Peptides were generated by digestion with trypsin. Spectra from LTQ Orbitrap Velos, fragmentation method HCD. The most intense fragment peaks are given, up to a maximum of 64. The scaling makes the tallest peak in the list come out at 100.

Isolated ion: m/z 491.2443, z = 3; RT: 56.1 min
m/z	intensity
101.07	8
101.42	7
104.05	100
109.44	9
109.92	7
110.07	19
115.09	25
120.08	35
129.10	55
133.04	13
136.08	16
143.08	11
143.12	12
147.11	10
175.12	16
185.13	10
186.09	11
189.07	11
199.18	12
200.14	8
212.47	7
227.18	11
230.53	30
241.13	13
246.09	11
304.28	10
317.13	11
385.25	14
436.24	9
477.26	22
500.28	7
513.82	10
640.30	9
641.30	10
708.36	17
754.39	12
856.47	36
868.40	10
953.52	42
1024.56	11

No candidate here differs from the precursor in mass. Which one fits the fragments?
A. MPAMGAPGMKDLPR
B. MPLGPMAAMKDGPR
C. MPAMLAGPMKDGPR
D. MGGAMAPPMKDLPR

D

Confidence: high, 99%
Ions assigned: 104.05 is Imm-M, 175.12 is y1, 186.09 is int(GGA), 189.07 is b2, 246.09 is b3, 317.13 is b4, 385.25 is y3, 477.26 is y8++, 500.28 is y4, 640.30 is b13-H2O++, 856.47 is y7, 953.52 is y8, 1024.56 is y9